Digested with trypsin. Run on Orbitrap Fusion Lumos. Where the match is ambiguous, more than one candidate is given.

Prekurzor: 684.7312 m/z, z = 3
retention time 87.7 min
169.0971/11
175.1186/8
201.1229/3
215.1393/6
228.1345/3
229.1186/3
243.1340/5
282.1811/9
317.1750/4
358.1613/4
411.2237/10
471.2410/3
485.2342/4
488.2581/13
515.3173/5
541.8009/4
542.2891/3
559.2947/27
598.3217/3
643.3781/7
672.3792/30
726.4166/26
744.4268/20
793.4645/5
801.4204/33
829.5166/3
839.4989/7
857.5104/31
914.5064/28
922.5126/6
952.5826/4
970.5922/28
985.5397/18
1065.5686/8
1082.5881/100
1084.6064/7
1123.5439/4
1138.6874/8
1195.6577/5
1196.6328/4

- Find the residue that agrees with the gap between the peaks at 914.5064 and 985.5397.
  The interval measures 71.0333 and matches alanine (A), residue mass 71.0371.

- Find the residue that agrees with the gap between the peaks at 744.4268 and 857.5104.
  The gap comes to 113.0836. The residue that fits is leucine or isoleucine (L/I), residue mass 113.0841.

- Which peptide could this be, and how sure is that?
  KISSVQTIIPALELANAQR
Chance of being right: 0.99

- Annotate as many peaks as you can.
  169.0971 int(PA) | 175.1186 y1 | 201.1229 int(IS) | 215.1393 int(TI) | 228.1345 int(VQ) | 243.1340 int(LE) | 282.1811 int(IPA) | 411.2237 int(PALE) | 488.2581 y4 | 515.3173 b5 | 541.8009 y10 2+ | 559.2947 y5 | 643.3781 b6 | 672.3792 y6 | 726.4166 b7-H2O | 744.4268 b7 | 801.4204 y7 | 829.5166 a8 | 839.4989 b8-H2O | 857.5104 b8 | 914.5064 y8 | 952.5826 b9-H2O | 970.5922 b9 | 985.5397 y9 | 1065.5686 y10-NH3 | 1082.5881 y10 | 1138.6874 b11

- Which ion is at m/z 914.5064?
  m/z 914.5064 is identified as y8, representing the last 8 residues (LELANAQR), charge 1+.

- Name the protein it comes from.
  Heat shock protein 60 (g.30881, A0A1B6GGG3, Cuerna arida), residues 127 to 145.

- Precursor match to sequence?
  m/z (calc) = 684.7319; error = -1.0 ppm.